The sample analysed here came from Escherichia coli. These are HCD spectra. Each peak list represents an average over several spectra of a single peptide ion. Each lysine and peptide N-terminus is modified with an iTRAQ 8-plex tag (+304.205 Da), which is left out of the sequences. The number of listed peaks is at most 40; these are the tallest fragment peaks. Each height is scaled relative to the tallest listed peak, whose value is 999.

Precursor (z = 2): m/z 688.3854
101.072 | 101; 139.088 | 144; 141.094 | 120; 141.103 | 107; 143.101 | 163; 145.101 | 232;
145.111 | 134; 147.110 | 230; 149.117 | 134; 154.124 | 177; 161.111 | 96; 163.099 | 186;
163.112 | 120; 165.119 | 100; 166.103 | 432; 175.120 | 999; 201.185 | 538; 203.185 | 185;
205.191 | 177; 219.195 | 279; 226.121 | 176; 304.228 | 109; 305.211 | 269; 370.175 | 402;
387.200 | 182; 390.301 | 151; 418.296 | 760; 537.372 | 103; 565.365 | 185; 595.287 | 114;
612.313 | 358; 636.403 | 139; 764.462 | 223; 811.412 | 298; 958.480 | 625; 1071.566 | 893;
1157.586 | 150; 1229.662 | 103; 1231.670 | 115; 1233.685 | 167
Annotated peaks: 175.12 y1, 387.20 y3, 612.31 y5, 811.41 y7, 958.48 y8, 418.30 b1, 565.37 b2, 636.40 b3, 764.46 b4, 370.18 y3-NH3, 595.29 y5-NH3, 390.30 a1, 537.37 a2, 226.12 QP internal, 101.07 Imm-Q, 305.21 cleaved tag
Interpretation: LFAQPQPDR, probability 99%
Modifications: only the fixed ones; Calculated mass: 1374.7563 Da; Explained intensity: 50%; Bond coverage: 6 of 8; Protein match: HTH-type transcriptional dual regulator CecR (cecR, P0ACU0); Residues: 84-92; Order not fixed by the main ion series: P5-Q6, P7-D8